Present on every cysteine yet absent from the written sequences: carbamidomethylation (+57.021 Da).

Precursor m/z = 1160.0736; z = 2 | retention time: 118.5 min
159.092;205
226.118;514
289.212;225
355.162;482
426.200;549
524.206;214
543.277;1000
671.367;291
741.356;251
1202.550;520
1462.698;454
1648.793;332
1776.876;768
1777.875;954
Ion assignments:
y5: 543.277
y6 +K: 671.367
b10: 1202.550
b12 +IF: 1462.698
b13 +W: 1648.793
b14 +K: 1776.876
internal PQ: 226.118
internal PQE: 355.162
internal PQEA: 426.200
imm(W): 159.092
b14+i: 1777.875
Best hit: NREEMLLNSDIFWKPQEAV
Probability: 0.60

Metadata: Source organism: Homo sapiens. The sample: material: retinal pigment epithelium, organelle-enriched fraction; clinical group: early AMD (Minnesota Grading System stage 2). Protein cleavage by trypsin. Run on Orbitrap Fusion Lumos.